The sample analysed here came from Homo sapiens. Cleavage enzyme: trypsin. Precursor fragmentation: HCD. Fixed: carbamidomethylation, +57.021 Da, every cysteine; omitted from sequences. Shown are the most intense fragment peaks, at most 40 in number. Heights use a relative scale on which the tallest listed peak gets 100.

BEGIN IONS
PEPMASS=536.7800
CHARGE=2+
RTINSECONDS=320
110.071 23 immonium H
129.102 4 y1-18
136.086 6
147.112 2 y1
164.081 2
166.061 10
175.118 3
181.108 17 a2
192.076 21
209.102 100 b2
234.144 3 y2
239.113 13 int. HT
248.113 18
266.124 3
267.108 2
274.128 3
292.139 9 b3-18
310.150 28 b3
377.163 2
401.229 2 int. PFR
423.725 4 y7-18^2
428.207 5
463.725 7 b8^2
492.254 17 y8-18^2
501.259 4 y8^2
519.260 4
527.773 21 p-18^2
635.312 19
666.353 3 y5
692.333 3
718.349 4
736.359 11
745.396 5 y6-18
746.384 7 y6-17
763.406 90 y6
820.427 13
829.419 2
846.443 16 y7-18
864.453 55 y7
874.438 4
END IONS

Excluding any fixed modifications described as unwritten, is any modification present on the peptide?
No, none to report.

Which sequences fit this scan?
AHTPFRESK (0.99)

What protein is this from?
Kinesin-like protein KIF2C (KIF2C, Q99661), residues 535 to 543.

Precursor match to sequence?
Taking 536.7803 as the calculated m/z, the error equals -0.6 ppm.